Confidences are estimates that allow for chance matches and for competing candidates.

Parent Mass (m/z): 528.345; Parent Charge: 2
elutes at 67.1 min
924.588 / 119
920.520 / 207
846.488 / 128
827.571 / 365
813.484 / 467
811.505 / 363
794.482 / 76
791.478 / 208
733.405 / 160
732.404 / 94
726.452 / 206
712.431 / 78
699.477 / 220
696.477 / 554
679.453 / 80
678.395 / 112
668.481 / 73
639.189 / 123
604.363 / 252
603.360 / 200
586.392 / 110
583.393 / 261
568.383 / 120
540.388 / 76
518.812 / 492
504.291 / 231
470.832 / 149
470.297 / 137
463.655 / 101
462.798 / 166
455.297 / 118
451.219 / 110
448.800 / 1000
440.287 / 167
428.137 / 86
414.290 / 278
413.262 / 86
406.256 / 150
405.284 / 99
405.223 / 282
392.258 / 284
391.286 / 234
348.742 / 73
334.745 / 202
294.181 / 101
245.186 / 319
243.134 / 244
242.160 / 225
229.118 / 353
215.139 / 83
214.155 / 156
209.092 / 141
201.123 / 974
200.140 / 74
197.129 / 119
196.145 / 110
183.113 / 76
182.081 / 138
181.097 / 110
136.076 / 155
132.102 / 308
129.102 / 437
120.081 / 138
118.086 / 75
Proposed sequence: DIKLKNVLL [99%]
Modifications: none; Molecular formula: C49H90N12O13; Intensity explained: 33%; Backbone bonds with an ion: 7 of 8; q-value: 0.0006; Protein's organism: Homo sapiens; Measured neutral mass: 1054.675 Da
Matched peaks: y1 = 132.102 | y2 = 245.186 | y5 = 586.392 | y6 = 699.477 | y7 = 827.571 | y7^2 = 414.290 | y8^2 = 470.832 | b2 = 229.118 | b4 = 470.297 | b6 = 712.431 | b7 = 811.505 | b7^2 = 406.256 | b8 = 924.588 | b8^2 = 462.798 | y4-H2O = 440.287 | b7-NH3 = 794.482 | a2 = 201.123 | LKNV internal = 455.297

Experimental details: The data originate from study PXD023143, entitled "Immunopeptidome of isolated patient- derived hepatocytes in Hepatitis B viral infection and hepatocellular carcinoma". The material is from Homo sapiens. The sample: extract: HLA-I bound peptides (immunoprecipitation). Was there a digestion step? No, the peptides were measured without protease treatment. MS/MS on Orbitrap Fusion Lumos, fragmentation by HCD.